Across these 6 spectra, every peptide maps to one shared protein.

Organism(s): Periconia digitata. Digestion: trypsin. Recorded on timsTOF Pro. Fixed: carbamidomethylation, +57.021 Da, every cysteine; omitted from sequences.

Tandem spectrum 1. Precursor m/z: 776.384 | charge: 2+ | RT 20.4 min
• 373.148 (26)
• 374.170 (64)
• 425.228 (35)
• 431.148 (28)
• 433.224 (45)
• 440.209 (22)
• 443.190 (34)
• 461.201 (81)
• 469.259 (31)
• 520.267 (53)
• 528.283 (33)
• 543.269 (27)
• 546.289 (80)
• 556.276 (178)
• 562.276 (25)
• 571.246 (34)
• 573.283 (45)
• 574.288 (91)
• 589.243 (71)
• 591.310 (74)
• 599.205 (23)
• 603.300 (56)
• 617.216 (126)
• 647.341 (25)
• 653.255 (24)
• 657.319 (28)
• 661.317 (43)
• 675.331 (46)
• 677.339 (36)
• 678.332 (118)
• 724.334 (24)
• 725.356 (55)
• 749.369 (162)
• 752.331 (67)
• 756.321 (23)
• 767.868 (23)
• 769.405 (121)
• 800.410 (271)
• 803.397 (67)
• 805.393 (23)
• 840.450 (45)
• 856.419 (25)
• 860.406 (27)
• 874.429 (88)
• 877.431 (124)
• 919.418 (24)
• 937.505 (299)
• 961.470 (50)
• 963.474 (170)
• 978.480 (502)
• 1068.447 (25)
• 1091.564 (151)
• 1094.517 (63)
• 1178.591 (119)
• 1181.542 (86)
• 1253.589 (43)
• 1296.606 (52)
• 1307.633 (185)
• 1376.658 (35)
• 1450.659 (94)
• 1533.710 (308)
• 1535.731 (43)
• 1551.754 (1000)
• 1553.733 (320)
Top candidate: MLESITQASASANTK (confidence 0.99)
Ions assigned:
374.17 → b3
443.19 → b4-H2O
461.20 → b4
520.27 → y5
546.29 → y11²⁺
556.28 → b5-H2O
574.29 → b5
591.31 → y6
647.34 → a6
657.32 → b6-H2O
661.32 → y7-NH3
675.33 → b6
678.33 → y7
749.37 → y8
767.87 → p-NH3²⁺
803.40 → b7
856.42 → b8-H2O
860.41 → y9-NH3
874.43 → b8
877.43 → y9
961.47 → b9
978.48 → y10
1091.56 → y11
1178.59 → y12
1307.63 → y13
1551.75 → p
Likely also present: EAVASMYPESPATAK (2+), giving y8 800.41, y9 963.47, y10 1094.52, y11 1181.54

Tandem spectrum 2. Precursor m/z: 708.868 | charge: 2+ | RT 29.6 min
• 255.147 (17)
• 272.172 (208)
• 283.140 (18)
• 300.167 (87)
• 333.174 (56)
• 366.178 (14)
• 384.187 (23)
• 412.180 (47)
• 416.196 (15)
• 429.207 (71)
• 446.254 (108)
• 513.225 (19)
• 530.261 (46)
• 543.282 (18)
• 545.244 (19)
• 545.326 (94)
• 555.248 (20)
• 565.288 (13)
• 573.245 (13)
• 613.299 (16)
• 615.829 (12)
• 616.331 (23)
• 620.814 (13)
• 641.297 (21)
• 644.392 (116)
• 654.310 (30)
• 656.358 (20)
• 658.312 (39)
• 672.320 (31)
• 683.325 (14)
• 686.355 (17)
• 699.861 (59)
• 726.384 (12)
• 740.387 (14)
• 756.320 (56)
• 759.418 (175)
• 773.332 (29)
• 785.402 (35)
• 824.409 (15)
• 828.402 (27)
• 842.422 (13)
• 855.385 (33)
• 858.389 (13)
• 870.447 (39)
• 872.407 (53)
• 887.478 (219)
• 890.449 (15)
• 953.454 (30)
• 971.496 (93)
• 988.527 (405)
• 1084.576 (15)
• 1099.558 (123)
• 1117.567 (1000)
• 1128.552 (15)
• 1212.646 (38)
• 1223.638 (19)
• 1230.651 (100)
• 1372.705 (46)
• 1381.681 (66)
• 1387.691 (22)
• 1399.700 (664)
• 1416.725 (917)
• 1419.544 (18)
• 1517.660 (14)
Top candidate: WIETQDVVLGEK (confidence 0.99)
Ions assigned:
272.17 → a2
300.17 → b2
333.17 → y3
429.21 → b3
446.25 → y4
530.26 → b4
545.33 → y5
615.83 → y11²⁺
641.30 → b5-NH3
644.39 → y6
658.31 → b5
699.86 → p-H2O²⁺
756.32 → b6-NH3
759.42 → y7
773.33 → b6
855.39 → b7-NH3
870.45 → y8-NH3
872.41 → b7
887.48 → y8
953.45 → b8-H2O
971.50 → y9-NH3
988.53 → y9
1084.58 → b9
1099.56 → y10-H2O
1117.57 → y10
1212.65 → y11-H2O
1230.65 → y11
1416.73 → p

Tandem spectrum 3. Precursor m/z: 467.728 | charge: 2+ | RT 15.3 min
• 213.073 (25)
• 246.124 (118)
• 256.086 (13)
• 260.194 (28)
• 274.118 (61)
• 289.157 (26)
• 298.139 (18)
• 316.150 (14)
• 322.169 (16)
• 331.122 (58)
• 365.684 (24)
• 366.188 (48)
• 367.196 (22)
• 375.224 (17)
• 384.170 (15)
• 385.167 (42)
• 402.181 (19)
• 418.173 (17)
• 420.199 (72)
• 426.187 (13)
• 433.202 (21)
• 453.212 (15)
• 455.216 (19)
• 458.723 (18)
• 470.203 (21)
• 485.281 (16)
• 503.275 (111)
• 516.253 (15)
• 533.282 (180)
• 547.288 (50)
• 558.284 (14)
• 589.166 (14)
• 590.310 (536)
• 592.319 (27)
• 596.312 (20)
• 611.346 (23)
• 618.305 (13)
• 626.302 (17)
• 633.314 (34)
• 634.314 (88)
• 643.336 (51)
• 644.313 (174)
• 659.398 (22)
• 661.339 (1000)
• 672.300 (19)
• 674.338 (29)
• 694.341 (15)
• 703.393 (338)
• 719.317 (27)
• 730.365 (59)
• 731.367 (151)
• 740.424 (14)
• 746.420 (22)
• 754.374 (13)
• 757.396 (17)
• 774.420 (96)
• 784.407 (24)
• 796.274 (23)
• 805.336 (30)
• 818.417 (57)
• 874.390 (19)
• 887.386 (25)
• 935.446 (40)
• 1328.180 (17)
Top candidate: CIQIMNR (confidence 0.99)
Ions assigned:
246.12 → a2
274.12 → b2
289.16 → y2
384.17 → b3-H2O
402.18 → b3
420.20 → y3
458.72 → p-H2O²⁺
516.25 → y4-NH3
533.28 → y4
644.31 → y5-NH3
661.34 → y5
757.40 → y6-NH3
774.42 → y6
Likely also present: DDLSGADIK (2+), giving y2 260.19, y5 503.28, y6 590.31, y7 703.39, y8 818.42

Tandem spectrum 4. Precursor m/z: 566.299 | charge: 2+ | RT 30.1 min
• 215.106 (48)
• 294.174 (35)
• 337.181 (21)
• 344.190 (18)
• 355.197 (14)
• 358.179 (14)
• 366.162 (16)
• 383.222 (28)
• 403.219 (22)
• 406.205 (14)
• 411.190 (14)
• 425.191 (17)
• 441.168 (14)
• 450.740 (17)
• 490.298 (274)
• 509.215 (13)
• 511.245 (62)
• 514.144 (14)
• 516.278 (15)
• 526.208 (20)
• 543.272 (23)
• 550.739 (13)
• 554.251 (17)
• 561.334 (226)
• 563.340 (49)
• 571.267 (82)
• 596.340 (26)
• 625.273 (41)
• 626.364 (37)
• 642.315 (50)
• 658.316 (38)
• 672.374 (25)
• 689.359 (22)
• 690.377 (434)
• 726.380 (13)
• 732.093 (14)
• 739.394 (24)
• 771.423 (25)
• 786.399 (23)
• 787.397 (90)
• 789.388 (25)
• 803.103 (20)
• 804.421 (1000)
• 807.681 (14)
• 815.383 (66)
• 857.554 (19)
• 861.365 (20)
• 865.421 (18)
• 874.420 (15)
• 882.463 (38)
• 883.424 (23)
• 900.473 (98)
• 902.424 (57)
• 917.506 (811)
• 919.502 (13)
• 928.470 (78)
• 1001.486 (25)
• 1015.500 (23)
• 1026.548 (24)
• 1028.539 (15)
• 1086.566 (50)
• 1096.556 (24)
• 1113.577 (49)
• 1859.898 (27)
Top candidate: DVLNEAPVFK (confidence 0.99)
Ions assigned:
215.11 → b2
294.17 → y2
337.18 → y6-NH3²⁺
450.74 → y8-NH3²⁺
490.30 → y4
543.27 → a5
554.25 → b5-NH3
561.33 → y5
571.27 → b5
625.27 → b6-NH3
642.32 → b6
672.37 → y6-H2O
690.38 → y6
786.40 → y7-H2O
787.40 → y7-NH3
804.42 → y7
900.47 → y8-NH3
917.51 → y8

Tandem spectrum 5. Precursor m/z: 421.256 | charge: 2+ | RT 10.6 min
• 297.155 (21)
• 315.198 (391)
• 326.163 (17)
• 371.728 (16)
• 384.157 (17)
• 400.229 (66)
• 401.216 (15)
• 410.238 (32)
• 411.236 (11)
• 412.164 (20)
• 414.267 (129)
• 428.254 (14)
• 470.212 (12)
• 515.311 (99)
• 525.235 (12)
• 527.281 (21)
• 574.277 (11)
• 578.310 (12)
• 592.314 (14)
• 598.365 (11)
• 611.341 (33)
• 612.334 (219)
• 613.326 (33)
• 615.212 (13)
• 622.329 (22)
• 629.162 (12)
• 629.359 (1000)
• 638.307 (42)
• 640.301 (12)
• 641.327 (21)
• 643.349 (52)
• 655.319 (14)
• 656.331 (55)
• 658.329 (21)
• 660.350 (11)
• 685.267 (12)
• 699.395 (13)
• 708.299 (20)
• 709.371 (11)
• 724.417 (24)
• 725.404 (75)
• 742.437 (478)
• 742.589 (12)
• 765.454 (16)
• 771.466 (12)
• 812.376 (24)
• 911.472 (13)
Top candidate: VLNTVPAK (confidence 0.99)
Ions assigned:
315.20 → y3
371.73 → y7²⁺
410.24 → b4-H2O
414.27 → y4
428.25 → b4
515.31 → y5
611.34 → y6-H2O
612.33 → y6-NH3
629.36 → y6
724.42 → y7-H2O
725.40 → y7-NH3
742.44 → y7

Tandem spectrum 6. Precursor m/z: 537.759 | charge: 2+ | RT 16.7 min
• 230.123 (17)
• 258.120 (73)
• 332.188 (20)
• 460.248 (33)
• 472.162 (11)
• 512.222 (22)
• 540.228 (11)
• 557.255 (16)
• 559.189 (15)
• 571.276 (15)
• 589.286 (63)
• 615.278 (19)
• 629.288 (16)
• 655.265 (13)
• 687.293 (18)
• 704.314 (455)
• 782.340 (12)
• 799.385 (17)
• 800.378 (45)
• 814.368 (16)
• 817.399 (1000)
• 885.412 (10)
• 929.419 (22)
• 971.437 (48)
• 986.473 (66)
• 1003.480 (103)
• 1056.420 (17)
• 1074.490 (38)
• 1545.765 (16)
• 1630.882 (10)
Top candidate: AWLDEQANK (confidence 0.99)
Ions assigned:
230.12 → a2
258.12 → b2
332.19 → y3
460.25 → y4
571.28 → y5-H2O
589.29 → y5
615.28 → b5
687.29 → y6-NH3
704.31 → y6
799.39 → y7-H2O
800.38 → y7-NH3
814.37 → b7
817.40 → y7
1003.48 → y8

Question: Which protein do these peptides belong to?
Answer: Fatty acid synthase subunit alpha (PDIGIT_LOCUS13350, A0A9W4UQV6).